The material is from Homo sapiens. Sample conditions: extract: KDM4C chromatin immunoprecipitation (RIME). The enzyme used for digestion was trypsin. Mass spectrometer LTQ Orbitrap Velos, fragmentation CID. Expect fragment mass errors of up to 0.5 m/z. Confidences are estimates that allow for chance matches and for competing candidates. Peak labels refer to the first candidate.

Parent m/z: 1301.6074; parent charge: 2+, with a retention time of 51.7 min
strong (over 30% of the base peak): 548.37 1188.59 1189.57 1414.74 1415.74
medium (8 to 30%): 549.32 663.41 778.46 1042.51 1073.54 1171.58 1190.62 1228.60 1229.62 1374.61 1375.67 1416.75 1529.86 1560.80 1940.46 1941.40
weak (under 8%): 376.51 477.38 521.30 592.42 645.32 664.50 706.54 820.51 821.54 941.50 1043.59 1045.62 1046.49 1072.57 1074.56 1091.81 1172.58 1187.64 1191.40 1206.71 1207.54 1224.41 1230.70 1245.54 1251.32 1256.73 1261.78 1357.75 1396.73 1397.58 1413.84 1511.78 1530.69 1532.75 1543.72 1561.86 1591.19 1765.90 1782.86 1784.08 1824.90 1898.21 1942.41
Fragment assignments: 477.38 (y2); 548.37 (y3); 663.41 (y4); 778.46 (y5); 941.50 (y6); 1042.51 (y7); 1228.60 (y8); 1414.74 (y10); 1511.78 (y11); 521.30 (b2); 592.42 (b3); 706.54 (b4); 821.54 (b5); 1188.59 (b9); 1245.54 (b10); 1374.61 (b11); 1560.80 (b12); 1824.90 (b14); 645.32 (y4-H2O); 1396.73 (y10-H2O); 1073.54 (b8-H2O); 1171.58 (b9-NH3); 1543.72 (b12-NH3); 1532.75 (a12); 549.32 (y3 13C); 664.50 (y4 13C); 1043.59 (y7 13C); 1172.58 (b9-NH3 13C); 1189.57 (b9 13C); 1229.62 (y8 13C); 1375.67 (b11 13C); 1415.74 (y10 13C); 1561.86 (b12 13C)
Proposed sequence: (tmt)-QYANDNGVD(-h2o)GEWTYDDATK(tmt) (uncertain); or (tmt)-QYAND(-h2o)NGVDGEWTYDDATK(tmt) (outside chance)
Localization is not certain.
Observed mass: 2601.200 Da